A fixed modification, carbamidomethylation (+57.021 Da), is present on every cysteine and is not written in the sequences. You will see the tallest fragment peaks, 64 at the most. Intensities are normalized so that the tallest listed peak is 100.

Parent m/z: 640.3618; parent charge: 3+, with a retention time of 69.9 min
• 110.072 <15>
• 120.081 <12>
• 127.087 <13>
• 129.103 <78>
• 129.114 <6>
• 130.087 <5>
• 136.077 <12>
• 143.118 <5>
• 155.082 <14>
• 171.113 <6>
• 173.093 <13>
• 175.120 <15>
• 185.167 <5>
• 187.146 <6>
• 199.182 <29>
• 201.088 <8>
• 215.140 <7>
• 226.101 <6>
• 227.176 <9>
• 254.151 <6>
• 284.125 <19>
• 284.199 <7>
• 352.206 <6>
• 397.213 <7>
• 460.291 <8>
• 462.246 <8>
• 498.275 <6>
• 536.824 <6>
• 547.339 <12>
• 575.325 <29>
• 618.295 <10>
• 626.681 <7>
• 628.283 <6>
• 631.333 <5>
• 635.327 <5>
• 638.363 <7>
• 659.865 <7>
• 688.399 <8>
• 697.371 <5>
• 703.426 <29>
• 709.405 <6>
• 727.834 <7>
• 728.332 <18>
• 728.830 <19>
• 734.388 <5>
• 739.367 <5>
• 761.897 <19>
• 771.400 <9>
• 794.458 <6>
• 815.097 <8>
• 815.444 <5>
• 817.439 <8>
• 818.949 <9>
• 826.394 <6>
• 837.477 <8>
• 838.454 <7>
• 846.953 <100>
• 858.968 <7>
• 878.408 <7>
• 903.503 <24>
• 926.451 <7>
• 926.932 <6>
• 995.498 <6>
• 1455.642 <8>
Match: LLGIEERYKEVAELTR, probability 99%
Chemical formula: C85H143N23O27
Mass error: +5.8 ppm
Share of listed intensity explained: 31%
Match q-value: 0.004
Source protein: Spectrin beta chain (SPTBN1, A0ABM5FDW6)
Protein positions: 824-839
Protein's organism: Pogona vitticeps
Observed mass: 1918.064 Da
Peak assignments:
- immonium R, 129.11
- immonium Y, 136.08
- y1, 175.12
- a2, 199.18
- b2, 227.18
- b3, 284.20
- y6, 688.40
- y11 2+, 697.37
- y12 2+, 761.90
- y7, 817.44
- y14 2+, 846.95
- y15 2+, 903.50

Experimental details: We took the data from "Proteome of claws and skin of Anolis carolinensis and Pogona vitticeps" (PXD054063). The study's record names Anolis carolinensis and Pogona vitticeps. Conditions of this sample: material: back skin. Digestion protease: trypsin. The mass spectrometer used was Orbitrap Exploris 480, with HCD as the fragmentation method.